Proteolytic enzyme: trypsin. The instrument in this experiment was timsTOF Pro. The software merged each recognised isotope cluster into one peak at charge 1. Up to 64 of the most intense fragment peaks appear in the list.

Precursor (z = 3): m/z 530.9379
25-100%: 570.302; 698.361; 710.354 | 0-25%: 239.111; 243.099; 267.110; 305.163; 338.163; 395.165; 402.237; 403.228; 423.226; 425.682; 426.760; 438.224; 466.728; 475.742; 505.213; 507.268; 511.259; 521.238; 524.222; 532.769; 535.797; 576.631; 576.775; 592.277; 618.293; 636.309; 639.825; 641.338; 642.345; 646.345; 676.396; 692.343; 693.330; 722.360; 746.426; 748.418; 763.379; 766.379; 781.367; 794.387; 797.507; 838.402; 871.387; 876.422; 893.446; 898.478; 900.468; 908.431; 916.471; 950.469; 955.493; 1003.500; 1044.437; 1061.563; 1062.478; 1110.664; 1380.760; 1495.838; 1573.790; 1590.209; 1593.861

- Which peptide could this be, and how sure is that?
  EHQQLGK[+72.0211]GAFTFR - 0.90

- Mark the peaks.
  239.111 (a2), 267.110 (b2), 305.163 (y2-NH3), 338.163 (b6-H2O^2), 395.165 (b3), 438.224 (b7-H2O^2), 466.728 (b8-H2O^2), 475.742 (b8^2), 505.213 (b4-H2O), 507.268 (HQQL internal), 511.259 (b9^2), 570.302 (y4), 618.293 (b5-H2O), 636.309 (b5), 641.338 (y5), 693.330 (b6), 698.361 (y6), 876.422 (b7-NH3), 893.446 (b7), 898.478 (y7), 950.469 (b8), 955.493 (y8), 1003.500 (b9-H2O)

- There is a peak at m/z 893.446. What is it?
  Assignment for m/z 893.446: b7, i.e. the first 7 residues (EHQQLGK), charge 1+.

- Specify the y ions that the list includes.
  y4, y5, y6, y7 and y8.

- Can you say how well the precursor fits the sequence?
  The calculated m/z comes out at 530.9390, for an error of -2.0 ppm.